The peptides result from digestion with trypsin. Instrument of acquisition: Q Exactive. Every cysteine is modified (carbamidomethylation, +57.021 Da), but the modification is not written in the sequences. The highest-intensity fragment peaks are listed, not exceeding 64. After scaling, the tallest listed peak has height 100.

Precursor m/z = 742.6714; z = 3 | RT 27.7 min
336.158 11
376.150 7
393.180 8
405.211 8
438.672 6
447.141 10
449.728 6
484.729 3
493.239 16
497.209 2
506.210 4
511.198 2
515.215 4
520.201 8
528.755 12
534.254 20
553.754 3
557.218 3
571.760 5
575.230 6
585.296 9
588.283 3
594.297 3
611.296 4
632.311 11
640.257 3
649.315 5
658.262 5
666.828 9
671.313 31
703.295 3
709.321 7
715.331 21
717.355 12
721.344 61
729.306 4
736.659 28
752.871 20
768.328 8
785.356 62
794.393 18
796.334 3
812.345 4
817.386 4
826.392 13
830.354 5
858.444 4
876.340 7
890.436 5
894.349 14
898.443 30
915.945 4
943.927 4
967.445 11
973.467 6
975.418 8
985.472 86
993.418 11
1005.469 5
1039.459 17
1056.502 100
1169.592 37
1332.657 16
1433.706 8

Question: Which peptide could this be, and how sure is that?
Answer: TDDDKM(ox)ATYLASLNHEETR
Probability correct: 0.99
Next best: n/a

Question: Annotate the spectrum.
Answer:
336.158: y5²⁺
393.180: y6²⁺
405.211: y3
438.672: b8-H2O²⁺
447.141: b4
449.728: y7²⁺
484.729: y8-NH3²⁺
493.239: y8²⁺
520.201: b9-H2O²⁺
528.755: y9²⁺
534.254: y4
557.218: b5-H2O
575.230: b5
585.296: y10²⁺
666.828: y11²⁺
671.313: y5
717.355: y12²⁺
721.344: b13²⁺
729.306: b7-CH4SO
736.659: precursor-H2O³⁺
752.871: y13²⁺
768.328: y6-NH3
785.356: y6
794.393: y14-CH4SO²⁺
817.386: y14-H2O²⁺
826.392: y14²⁺
830.354: b8-CH4SO
858.444: y15-CH4SO²⁺
876.340: b8-H2O
890.436: y15²⁺
894.349: b8
898.443: y7
967.445: y8-H2O
973.467: y17-CH4SO²⁺
985.472: y8
993.418: b9-CH4SO
1005.469: y17²⁺
1056.502: y9
1169.592: y10
1332.657: y11
1433.706: y12

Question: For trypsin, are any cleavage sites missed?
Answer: 1 (after K5).